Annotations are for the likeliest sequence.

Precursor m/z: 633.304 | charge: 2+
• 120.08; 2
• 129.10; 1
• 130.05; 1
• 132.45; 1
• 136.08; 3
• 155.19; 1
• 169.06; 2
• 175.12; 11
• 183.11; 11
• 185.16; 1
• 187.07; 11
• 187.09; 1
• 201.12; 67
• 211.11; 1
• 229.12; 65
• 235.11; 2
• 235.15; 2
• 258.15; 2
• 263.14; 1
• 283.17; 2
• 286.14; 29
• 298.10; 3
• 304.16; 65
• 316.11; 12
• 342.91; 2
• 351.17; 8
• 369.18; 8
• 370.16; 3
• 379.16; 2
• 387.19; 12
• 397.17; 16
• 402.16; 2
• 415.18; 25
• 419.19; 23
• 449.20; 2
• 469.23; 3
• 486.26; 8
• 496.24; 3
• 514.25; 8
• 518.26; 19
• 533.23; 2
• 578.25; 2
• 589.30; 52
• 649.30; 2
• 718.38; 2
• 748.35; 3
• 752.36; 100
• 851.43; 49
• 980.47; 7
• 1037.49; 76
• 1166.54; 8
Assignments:
  175.12 y1+ +R
  304.16 y2+ +E
  419.19 y3+ +D
  518.26 y4+ +V
  589.30 y5+ +A
  752.36 y6+ +Y
  851.43 y7+ +V
  980.47 y8+ +E
  1037.49 y9+ +G
  1166.54 y10+ +E
  229.12 b2+ +VE
  286.14 b3+ +G
  415.18 b4+ +E
  514.25 b5+ +V
  748.35 b7+ +YA
  402.16 y3-NH3+
  211.11 b2-H2O+
  397.17 b4-H2O+
  496.24 b5-H2O+
  201.12 a2+
  258.15 a3+
  387.19 a4+
  486.26 a5+
  169.06 internal EG-H2O
  187.07 internal EG
  235.11 internal YA
  235.15 internal VY-CO
  263.14 internal VY
  298.10 internal EGE-H2O
  316.11 internal EGE
  449.20 internal GEVY
  136.08 imm(Y)
Candidate: VEGEVYAVDER [high, 99%]
Intensity explained: 92% | Cleavages seen: 10 of 10 | Taxon: Homo sapiens | Stretches of unproven order: none

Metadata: The sample was sourced from Homo sapiens. Peptides were fragmented with HCD.